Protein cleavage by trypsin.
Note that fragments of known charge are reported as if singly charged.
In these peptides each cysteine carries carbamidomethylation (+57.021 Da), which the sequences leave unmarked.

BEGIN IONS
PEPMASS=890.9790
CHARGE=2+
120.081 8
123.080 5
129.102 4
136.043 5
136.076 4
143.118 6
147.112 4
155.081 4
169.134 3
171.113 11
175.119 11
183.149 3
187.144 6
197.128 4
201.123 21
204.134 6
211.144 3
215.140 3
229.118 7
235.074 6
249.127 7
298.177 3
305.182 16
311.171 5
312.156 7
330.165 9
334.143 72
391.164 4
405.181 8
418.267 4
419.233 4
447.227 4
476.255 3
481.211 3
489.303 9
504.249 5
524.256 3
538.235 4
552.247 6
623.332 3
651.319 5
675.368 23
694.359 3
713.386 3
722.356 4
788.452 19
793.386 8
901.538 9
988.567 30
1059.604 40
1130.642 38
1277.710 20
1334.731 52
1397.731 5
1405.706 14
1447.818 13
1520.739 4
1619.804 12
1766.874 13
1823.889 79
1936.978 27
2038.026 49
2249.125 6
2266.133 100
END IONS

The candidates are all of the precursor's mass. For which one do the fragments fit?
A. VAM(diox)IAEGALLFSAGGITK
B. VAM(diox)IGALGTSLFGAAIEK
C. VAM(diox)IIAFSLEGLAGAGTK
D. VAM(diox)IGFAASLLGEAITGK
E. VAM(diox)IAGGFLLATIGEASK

Option D, VAM(diox)IGFAASLLGEAITGK.

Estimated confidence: strong, 90%
Explained peaks:
* 120.081 = F immonium
* 129.102 = y1-18
* 143.118 = a2
* 147.112 = y1
* 171.113 = b2
* 187.144 = int(IT-28)
* 197.128 = int(IT-18)
* 201.123 = int(SL)
* 204.134 = y2
* 215.140 = int(IT)
* 235.074 = int(AM(diox))
* 305.182 = y3
* 334.143 = b3
* 405.181 = int(AM(diox)IG)
* 418.267 = y4
* 419.233 = a4
* 447.227 = b4
* 476.255 = a5
* 481.211 = int(M(diox)IGF)
* 489.303 = y5
* 504.249 = b5
* 651.319 = b6
* 675.368 = y7
* 694.359 = a7
* 722.356 = b7
* 788.452 = y8
* 793.386 = b8
* 901.538 = y9
* 988.567 = y10
* 1059.604 = y11
* 1130.642 = y12
* 1277.710 = y13
* 1334.731 = y14
* 1447.818 = y15